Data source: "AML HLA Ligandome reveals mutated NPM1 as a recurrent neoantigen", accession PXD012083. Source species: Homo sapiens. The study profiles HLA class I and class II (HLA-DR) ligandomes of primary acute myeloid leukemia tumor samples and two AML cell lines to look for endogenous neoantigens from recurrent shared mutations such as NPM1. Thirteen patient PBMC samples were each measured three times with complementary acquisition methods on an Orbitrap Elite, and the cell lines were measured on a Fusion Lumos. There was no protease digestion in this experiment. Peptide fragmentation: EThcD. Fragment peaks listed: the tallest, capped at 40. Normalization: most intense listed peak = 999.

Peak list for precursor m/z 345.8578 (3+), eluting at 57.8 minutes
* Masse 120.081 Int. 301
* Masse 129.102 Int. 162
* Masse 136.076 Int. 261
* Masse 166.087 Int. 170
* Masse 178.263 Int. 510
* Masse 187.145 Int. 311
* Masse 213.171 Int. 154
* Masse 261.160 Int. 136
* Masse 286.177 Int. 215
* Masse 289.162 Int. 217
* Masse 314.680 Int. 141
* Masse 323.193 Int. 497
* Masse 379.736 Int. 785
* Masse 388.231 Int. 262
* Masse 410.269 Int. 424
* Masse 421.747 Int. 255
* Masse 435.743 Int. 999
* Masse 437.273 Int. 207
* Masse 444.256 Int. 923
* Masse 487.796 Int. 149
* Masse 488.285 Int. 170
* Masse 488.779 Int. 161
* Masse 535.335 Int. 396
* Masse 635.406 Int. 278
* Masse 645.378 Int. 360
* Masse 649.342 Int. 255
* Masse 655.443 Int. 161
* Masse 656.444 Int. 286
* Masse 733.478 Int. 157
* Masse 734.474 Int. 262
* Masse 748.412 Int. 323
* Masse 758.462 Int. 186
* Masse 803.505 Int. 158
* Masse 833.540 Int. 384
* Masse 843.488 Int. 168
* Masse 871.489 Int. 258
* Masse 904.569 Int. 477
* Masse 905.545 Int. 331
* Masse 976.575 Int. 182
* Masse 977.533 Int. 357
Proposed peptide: DRVTRLEF
Match confidence: 0.99
Lower-ranked matches: none close
Modified residues: none; Chemical formula: C45H74N14O14; Monoisotopic mass: 1034.5509 Da; Precursor mass error: +0.7 ppm; Share of listed intensity explained: 44%; Protein match: WD repeat-containing protein 46 (WDR46, O15213); Species: Homo sapiens; Order not shown by the fragments: D1-R2, T4-R5
Peak identities: imm. F = 120.081 | y1 = 166.087 | c2 = 289.162 | b5++ = 314.680 | c5++ = 323.193 | c6++ = 379.736 | c3 = 388.231 | b7++ = 435.743 | c7++ = 444.256 | c5 = 645.378 | z5 = 649.342 | z6 = 748.412 | c6 = 758.462